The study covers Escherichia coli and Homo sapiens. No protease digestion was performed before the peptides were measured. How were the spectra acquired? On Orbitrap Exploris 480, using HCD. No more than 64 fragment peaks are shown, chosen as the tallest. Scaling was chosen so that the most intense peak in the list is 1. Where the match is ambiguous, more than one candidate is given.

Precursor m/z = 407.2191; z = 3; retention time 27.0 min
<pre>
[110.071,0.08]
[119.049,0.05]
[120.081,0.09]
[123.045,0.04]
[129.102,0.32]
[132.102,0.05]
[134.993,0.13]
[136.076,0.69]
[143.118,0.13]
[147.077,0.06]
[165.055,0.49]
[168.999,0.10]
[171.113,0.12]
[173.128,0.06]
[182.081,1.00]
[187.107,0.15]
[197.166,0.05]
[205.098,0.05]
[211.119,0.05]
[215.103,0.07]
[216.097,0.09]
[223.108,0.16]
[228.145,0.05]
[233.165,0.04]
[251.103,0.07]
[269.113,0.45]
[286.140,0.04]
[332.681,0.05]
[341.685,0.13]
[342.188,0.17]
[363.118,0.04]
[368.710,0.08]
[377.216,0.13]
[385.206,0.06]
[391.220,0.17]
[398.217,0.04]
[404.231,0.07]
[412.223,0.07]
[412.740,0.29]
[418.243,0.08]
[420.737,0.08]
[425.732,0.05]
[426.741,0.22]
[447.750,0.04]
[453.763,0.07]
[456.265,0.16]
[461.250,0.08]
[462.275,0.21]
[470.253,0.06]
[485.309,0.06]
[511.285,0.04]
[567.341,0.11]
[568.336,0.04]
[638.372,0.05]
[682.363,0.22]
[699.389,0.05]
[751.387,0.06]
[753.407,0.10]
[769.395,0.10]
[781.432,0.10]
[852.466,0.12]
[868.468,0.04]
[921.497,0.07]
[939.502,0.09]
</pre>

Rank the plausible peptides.
ARNPKDVAVSY - 99%

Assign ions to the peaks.
136.076 = Imm-Y | 143.118 = internal-VA-CO | 171.113 = internal-VA | 182.081 = y_1 | 187.107 = internal-VS | 211.119 = b_2-NH3 | 215.103 = internal-DV | 228.145 = b_2 | 251.103 = y_2-H2O | 269.113 = y_2 | 286.140 = internal-DVA | 332.681 = b_6-H2O²⁺ | 341.685 = b_6²⁺ | 342.188 = b_3 | 385.206 = internal-DVAV | 391.220 = b_7²⁺ | 426.741 = b_8²⁺ | 511.285 = internal-PKDVA | 567.341 = b_5 | 682.363 = b_6 | 781.432 = b_7 | 852.466 = b_8

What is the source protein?
Sulfotransferase 1A3 (SULT1A3, P0DMM9, Homo sapiens), residues 129 to 139.

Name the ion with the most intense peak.
The annotation at m/z 182.081 is y_1, which stands for the last residue (Y), charge 1+.